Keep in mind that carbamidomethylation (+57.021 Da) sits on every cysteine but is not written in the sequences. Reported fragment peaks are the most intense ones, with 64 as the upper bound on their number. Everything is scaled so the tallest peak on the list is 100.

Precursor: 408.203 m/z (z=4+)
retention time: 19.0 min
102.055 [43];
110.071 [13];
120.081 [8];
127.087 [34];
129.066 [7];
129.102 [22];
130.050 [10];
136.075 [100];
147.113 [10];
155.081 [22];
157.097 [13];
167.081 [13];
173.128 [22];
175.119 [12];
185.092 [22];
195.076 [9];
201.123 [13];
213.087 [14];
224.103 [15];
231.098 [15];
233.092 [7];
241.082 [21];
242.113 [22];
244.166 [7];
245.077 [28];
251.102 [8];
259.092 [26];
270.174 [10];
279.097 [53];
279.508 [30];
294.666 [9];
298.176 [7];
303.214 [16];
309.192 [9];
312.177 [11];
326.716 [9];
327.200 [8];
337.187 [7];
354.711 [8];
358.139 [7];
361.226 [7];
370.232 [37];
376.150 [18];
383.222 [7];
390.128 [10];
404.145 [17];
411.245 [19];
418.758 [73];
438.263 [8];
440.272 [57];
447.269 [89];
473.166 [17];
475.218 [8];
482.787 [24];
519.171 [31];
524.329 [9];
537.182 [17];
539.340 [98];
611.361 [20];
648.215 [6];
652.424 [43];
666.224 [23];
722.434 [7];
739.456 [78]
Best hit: Q(deam)EYDEAGPSIVHRK 95%
Mods: deamidation on Q1 | Molecular formula: C70H108N20O25 | Calculated mass: 1628.7794 Da | Matched intensity: 84% | Bond coverage: 11 of 13 | Stretches of unproven order: Q1-E2, Y3-D4
Assignments: 147.113 y1 | 303.214 y2 | 440.272 y3 | 539.340 y4 | 270.174 y4 2+ | 652.424 y5 | 326.716 y5 2+ | 739.456 y6 | 370.232 y6 2+ | 418.758 y7 2+ | 279.508 y7 3+ | 447.269 y8 2+ | 482.787 y9 2+ | 259.092 b2 | 537.182 b4 | 666.224 b5 | 129.102 y1-H2O | 722.434 y6-NH3 | 361.226 y6-H2O 2+ | 438.263 y8-H2O 2+ | 241.082 b2-H2O | 404.145 b3-H2O | 519.171 b4-H2O | 648.215 b5-H2O | 102.055 a1 | 231.098 a2 | 127.087 internal GP-CO | 129.066 internal AG | 155.081 internal GP | 157.097 internal PS-CO | 167.081 internal PS-H2O | 173.128 internal SI-CO | 185.092 internal PS | 201.123 internal SI | 224.103 internal GPS-H2O | 242.113 internal GPS | 245.077 internal DE | 251.102 internal YD-CO | 279.097 internal YD | 298.176 internal PSI | 110.071 Imm-H | 136.075 Imm-Y

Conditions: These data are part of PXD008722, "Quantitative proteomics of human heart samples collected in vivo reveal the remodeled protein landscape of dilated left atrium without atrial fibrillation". This sample is of Homo sapiens origin. The sample: material: right atrium biopsy; clinical group: mitral valve regurgitation; fraction: 1. Digestion enzyme: trypsin. Instrument and fragmentation method: Q Exactive, HCD.